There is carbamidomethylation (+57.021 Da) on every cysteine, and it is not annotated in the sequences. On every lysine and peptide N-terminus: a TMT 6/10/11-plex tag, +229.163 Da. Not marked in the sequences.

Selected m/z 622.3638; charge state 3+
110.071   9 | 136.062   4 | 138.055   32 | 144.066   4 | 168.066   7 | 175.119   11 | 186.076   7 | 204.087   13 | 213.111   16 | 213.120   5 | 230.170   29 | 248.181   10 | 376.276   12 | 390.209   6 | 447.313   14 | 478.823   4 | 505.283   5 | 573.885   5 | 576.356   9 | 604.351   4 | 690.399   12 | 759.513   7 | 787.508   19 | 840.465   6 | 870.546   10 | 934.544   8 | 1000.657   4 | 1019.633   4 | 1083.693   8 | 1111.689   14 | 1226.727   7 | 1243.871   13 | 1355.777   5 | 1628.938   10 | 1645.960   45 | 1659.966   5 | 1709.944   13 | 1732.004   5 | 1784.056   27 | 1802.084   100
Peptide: KAEM[Oxidation]LQNEAK (0.99)
Mods: oxidation on M4 | Calculated mass: 1864.0697 Da | Intensity explained: 25% | Bonds covered: 6 of 9 | Source protein: Laminin subunit beta-1 (LAMB1, P07942) | Protein positions: 1718-1727 | Species: Homo sapiens | Observed mass: 1864.070 Da | Residues whose order the peaks leave open: K1-E3, L5-Q6
Matched peaks: 230.17 -> tag ion | 787.51 -> b3 | 447.31 -> y2 | 1111.69 -> b6-CH4SO | 376.28 -> y1 | 690.40 -> y4 | 870.55 -> b4-CH4SO | 576.36 -> y3 | 934.54 -> b4 | 759.51 -> a3

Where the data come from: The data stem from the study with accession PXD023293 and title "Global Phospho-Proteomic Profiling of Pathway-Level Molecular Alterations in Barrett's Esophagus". The sample was prepared from Homo sapiens. The sample: material: esophageal biopsy; multiplexed: Barrett's esophagus, paired adjacent normal and non-Barrett's control biopsies. Cleavage enzyme: trypsin. Tandem mass spectra were obtained on Q Exactive HF-X. Fragment m/z values are singly charged equivalents where a charge could be assigned, and as recorded otherwise.